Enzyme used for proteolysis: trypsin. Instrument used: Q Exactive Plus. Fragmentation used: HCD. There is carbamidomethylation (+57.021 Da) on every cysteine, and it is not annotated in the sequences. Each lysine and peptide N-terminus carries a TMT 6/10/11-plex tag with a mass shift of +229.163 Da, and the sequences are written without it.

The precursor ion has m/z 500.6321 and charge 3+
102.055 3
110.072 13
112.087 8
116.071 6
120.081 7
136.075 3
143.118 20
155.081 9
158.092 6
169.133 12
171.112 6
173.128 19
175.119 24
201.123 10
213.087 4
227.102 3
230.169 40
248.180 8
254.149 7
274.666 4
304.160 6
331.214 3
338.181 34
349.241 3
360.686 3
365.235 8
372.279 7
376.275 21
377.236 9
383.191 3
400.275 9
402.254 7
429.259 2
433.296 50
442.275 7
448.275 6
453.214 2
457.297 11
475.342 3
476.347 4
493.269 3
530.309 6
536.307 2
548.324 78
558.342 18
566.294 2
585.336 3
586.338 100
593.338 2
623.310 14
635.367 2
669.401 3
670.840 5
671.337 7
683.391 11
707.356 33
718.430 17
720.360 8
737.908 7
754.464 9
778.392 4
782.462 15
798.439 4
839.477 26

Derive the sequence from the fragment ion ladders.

For the precursor at m/z 500.6321 in charge state 3+, the neutral mass is 1498.874 Da.

The y series is read from the C-terminus and starts from water plus a proton (19.018):
y1 376.275: +357.257 = K(+229.16)
y2 433.296: +57.021 = G
y3 548.324: +115.028 = a mass that would fit D
y5 718.430: +170.106 = a gap, perhaps A + V, or G + L/I
Gap from the last y ion to MH+: 781.45 = an unassigned stretch

b series | from N-terminus | start H+ (1.007):
b2 400.275: +399.268 = a gap, perhaps A + V, or G + L/I, after taking off the terminal +229.16
b3 457.297: +57.022 = G
b4 586.338: +129.041 = E
b5 683.391: +97.053 = P
b6 782.462: +99.071 = V
b7 839.477: +57.015 = G

Between the cleavages of b 839.477 and y 548.324, by the precursor mass: 113.09 = L/I

Sequence with mass gaps: {399.268}GEPVGL{115.028}GK. Leu and Ile weigh the same, so both are written L.

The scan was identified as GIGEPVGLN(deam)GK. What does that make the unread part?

399.268: (tmt)-GI, 399.268 by calculation
115.028: N(deam), 115.027 by calculation
Its calculated mass is 1498.876 Da, and the precursor gives 1498.874.

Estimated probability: 99%
Marked peaks:
ion	m/z
y1	376.275
y2	433.296
y3	548.324
y3^2	274.666
y5	718.430
b2	400.275
b3	457.297
b4	586.338
b5	683.391
b6	782.462
b7	839.477
a2	372.279
a4	558.342
a6	754.464
internal-IG-CO	143.118
internal-IG	171.112
internal-EP	227.102
internal-PVG	254.149
internal-GEPV	383.191
imm E	102.055
tag ion	230.169